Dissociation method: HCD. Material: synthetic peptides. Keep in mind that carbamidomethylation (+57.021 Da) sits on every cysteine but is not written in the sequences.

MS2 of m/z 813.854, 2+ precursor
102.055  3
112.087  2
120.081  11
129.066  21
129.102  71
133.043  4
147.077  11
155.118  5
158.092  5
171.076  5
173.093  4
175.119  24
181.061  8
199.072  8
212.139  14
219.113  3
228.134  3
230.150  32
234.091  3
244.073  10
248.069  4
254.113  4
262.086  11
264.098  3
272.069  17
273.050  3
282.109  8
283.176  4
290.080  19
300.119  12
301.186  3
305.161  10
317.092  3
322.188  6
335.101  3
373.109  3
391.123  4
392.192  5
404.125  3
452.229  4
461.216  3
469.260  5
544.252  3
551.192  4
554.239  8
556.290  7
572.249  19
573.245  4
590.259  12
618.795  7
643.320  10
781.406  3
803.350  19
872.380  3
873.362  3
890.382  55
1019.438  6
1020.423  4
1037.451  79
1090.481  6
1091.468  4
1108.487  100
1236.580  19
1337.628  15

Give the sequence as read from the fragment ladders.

At charge 2+, a precursor m/z of 813.854 gives a neutral mass of 1625.693 Da.

In the y series, reading runs from the C-terminus and begins at water plus a proton (19.018):
y1 175.119: +156.101 = R
y2 322.188: +147.069 = F
y3 469.260: +147.072 = F
y4 556.290: +87.030 = S
y5 643.320: +87.030 = S
y6 803.350: +160.030 = C(+57.02)
y7 890.382: +87.032 = S
y8 1037.451: +147.069 = F
y9 1108.487: +71.036 = A
y10 1236.580: +128.093 = K
y11 1337.628: +101.048 = T
From the last y ion to the whole peptide (MH+): 289.07 = a gap that may be C(+57.02) + E (this step gives no order)

For the b series, read from the N-terminus and start from a proton (1.007):
b2 290.080: +289.073 = a gap that may be C(+57.02) + E (this step gives no order)
b(n) 590.259: +300.179 = a gap, left open

Putting the steps together: [gap 289.073]TKAFSCSSFFR. This is not a full sequence.

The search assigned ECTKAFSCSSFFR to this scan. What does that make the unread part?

289.073 Da is EC[+57.0215], whose residues add up to 289.073.
Peptide mass: 1625.697 Da (calculated).

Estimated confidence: 0.99
Labelled peaks: a1 102.055, imm R-17 112.087, imm F 120.081, imm C(cam) 133.043, y1-17 158.092, y1 175.119, int TK-18 212.139, int AF 219.113, int TK 230.150, int SC 248.069, a2 262.086, b2-18 272.069, int TKA-18 283.176, b2 290.080, int TKA 301.186, y2-17 305.161, int SCS-18 317.092, y2 322.188, int SCS 335.101, y3-17 452.229, int CTKA 461.216, y3 469.260, y4 556.290, b5-18 572.249, b5 590.259, y10^2+ 618.795, y5 643.320, y6 803.350, y7-17 873.362, y7 890.382, y8-18 1019.438, y8-17 1020.423, y8 1037.451, y9-18 1090.481, y9-17 1091.468, y9 1108.487, y10 1236.580, y11 1337.628